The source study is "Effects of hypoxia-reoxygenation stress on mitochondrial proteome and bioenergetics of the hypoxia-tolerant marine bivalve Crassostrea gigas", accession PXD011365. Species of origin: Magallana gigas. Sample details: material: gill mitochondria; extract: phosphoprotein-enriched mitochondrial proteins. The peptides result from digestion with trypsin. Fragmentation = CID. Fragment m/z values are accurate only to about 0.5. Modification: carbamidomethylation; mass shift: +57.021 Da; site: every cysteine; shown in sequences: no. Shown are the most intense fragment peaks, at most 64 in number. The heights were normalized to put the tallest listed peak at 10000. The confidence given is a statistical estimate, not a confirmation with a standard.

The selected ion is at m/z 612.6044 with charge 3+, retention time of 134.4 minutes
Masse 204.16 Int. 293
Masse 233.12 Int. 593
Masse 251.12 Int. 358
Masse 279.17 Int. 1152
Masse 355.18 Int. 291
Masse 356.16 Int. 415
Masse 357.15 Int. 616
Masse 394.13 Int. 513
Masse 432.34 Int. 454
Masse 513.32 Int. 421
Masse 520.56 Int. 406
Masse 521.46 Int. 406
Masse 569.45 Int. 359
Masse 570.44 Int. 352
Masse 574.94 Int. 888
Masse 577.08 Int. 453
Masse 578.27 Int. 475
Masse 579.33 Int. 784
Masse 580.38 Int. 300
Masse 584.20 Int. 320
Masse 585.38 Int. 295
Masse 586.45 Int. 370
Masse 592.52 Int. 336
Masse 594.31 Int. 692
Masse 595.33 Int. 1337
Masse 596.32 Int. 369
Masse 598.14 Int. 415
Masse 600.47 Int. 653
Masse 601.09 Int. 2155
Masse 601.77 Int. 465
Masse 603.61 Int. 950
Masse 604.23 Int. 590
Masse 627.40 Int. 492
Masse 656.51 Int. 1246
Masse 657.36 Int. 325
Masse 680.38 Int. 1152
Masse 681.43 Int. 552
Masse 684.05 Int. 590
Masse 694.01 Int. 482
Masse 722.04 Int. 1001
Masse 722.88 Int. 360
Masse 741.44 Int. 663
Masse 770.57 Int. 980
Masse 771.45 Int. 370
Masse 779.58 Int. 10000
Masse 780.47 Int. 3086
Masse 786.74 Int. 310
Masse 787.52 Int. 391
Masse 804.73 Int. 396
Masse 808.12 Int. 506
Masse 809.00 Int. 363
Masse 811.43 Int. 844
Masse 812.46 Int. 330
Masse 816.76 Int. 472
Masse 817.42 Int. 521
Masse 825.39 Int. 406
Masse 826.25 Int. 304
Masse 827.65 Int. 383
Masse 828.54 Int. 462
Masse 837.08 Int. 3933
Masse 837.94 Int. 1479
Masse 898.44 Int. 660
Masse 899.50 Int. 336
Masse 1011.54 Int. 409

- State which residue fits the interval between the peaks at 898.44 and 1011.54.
  A difference of 113.10 is observed; it matches leucine or isoleucine (L/I), residue mass 113.08.

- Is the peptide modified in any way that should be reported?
  Negative.

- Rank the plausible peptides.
  YDDMYHLSMTFIDGK
Confidence in the match: confident, 99%

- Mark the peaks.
  y2: 204.16
a2: 251.12
b2: 279.17
b3: 394.13
y4: 432.34
b8++: 513.32
y10++: 574.94
y5: 579.33
y5 iso1: 580.38
y11++: 656.51
y6: 680.38
y6 iso1: 681.43
y12++: 722.04
y13-H2O++: 770.57
y13++: 779.58
y7: 811.43
y7 iso1: 812.46
b6: 825.39
y14++: 837.08
y8: 898.44
y8 iso1: 899.50
y9: 1011.54

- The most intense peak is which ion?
  Assignment for m/z 779.58: y13++, i.e. the last 13 residues (DMYHLSMTFIDGK), charge 2+.

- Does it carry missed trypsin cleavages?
  No missed sites.